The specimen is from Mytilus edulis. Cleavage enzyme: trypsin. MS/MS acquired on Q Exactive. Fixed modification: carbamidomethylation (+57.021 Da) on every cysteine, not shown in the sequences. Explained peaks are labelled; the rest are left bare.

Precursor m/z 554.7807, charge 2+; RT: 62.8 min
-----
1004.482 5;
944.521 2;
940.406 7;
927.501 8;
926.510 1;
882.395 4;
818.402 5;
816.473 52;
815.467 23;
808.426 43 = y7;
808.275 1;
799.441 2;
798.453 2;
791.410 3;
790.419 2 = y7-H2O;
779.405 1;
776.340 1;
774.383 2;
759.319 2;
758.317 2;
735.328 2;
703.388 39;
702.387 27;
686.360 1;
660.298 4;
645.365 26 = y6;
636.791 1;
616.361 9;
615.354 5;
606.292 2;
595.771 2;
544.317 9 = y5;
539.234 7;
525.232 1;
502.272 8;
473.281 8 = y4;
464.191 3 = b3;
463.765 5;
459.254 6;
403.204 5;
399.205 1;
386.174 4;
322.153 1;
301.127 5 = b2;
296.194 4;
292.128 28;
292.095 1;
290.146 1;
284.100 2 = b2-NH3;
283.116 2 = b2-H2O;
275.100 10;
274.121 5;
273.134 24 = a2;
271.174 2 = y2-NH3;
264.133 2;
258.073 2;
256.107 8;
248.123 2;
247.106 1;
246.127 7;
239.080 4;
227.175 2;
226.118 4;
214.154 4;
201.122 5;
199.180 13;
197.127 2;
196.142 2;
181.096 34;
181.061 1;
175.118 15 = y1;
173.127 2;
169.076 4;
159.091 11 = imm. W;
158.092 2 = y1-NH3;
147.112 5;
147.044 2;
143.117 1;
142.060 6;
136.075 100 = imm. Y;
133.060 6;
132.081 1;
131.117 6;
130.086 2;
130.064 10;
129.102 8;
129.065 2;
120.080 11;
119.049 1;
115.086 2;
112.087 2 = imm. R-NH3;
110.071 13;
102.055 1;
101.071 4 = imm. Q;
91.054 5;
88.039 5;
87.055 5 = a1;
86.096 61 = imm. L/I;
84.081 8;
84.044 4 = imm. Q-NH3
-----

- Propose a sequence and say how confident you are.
  NWYTAGQIR, 99%

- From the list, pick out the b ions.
  b2 and b3.

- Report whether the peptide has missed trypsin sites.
  None.

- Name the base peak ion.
  What appears at m/z 136.075 is imm. Y, namely the immonium ion of tyrosine.